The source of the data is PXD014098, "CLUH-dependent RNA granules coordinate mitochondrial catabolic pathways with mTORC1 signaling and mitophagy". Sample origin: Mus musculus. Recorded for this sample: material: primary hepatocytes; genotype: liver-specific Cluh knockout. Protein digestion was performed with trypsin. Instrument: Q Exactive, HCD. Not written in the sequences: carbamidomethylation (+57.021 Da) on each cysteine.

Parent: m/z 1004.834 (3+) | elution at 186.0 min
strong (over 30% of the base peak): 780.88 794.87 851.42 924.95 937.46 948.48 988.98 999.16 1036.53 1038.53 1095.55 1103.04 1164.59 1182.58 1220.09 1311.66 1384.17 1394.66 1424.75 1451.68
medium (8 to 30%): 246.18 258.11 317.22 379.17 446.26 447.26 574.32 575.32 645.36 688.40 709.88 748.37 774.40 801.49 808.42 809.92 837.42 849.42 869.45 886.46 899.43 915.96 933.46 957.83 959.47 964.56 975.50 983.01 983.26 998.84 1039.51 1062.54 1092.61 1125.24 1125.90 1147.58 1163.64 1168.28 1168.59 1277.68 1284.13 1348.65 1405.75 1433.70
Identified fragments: y2 +VK at 246.18, y3 +A at 317.22, y4 +E at 446.26, y5 +Q at 574.32, y6 +A at 645.36, y7 +Y at 808.42, y8 +E at 937.46, y9 +V at 1036.53, y10 +Q at 1164.59, y11 +F at 1311.66, y12 +L at 1424.75, y14++ +GH at 809.92, y16++ +PD at 915.96, y17++ +S at 959.47, b6 at 748.37, b7 +T at 849.42, b8 +V at 948.48, b9 +F at 1095.55, b10 +S at 1182.58, b12 +PD at 1394.66, b13 +G at 1451.68, b14++ +H at 794.87, b15++ +L at 851.42, b16++ +F at 924.95, b17++ +Q at 988.98, b18++ +V at 1038.53, b19++ +E at 1103.04, b21++ +YA at 1220.09, b22++ +Q at 1284.13, b23++ +E at 1348.65, b24++ +A at 1384.17, b25++ +V at 1433.70, y10-NH3 at 1147.58, parent-H2O+++ at 998.84, parent-NH3+++ at 999.16, internal QE at 258.11
Candidate sequences:
1. [Acetyl]-SYDRAITVFSPDGHLFQVEYAQEAVK: 99%
Modifications: acetylation on the N-terminus; Calculated monoisotopic mass: 3011.4665 Da; Share of listed intensity explained: 75%; Backbone bonds with an ion: 19 of 25; Source protein: Proteasome subunit alpha type-7 (Psma7, Q9Z2U0); Taxon: Mus musculus; Order not fixed by the main ion series: S1-I6, P11-D12